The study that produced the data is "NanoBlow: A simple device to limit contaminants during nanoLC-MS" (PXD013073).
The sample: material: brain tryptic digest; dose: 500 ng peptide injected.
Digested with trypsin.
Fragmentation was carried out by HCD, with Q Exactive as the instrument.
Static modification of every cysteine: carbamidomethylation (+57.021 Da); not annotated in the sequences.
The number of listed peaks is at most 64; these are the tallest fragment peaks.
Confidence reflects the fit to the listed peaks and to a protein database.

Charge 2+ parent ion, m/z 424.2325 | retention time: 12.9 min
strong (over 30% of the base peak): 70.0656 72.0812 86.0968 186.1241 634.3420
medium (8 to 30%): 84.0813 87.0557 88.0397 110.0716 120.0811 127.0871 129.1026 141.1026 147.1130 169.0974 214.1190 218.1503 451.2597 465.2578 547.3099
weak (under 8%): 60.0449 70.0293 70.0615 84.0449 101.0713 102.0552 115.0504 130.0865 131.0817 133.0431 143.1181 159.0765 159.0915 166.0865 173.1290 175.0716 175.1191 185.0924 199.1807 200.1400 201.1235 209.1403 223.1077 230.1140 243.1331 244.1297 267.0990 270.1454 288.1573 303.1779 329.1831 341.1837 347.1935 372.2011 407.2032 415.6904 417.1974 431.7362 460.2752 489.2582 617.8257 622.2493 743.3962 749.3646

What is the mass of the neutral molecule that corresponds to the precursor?
Neutral mass = 2 × (m/z − 1.00728) = 846.450 Da.

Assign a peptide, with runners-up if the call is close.
* NVSSLEAK (99%)

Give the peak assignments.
[(60.0449, "Imm-S"), (72.0812, "Imm-V"), (84.0449, "Imm-E-H2O"), (84.0813, "Imm-K-NH3"), (86.0968, "Imm-L/I"), (87.0557, "a1"), (102.0552, "Imm-E"), (129.1026, "y1-H2O"), (130.0865, "y1-NH3"), (147.1130, "y1"), (175.0716, "internal SS"), (186.1241, "a2"), (200.1400, "y2-H2O"), (201.1235, "y2-NH3"), (214.1190, "b2"), (218.1503, "y2"), (243.1331, "internal LE"), (270.1454, "internal SSL-H2O"), (288.1573, "internal SSL"), (329.1831, "y3-H2O"), (347.1935, "y3"), (417.1974, "internal SSLE"), (460.2752, "y4"), (547.3099, "y5"), (634.3420, "y6")]

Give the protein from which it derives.
Amphiphysin (Amph, Q7TQF7), residues 208 to 215 (not unique: other genes encoding it, 1).

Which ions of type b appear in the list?
b2.

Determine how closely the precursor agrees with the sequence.
Theoretical m/z 424.2296; mass error +6.8 ppm.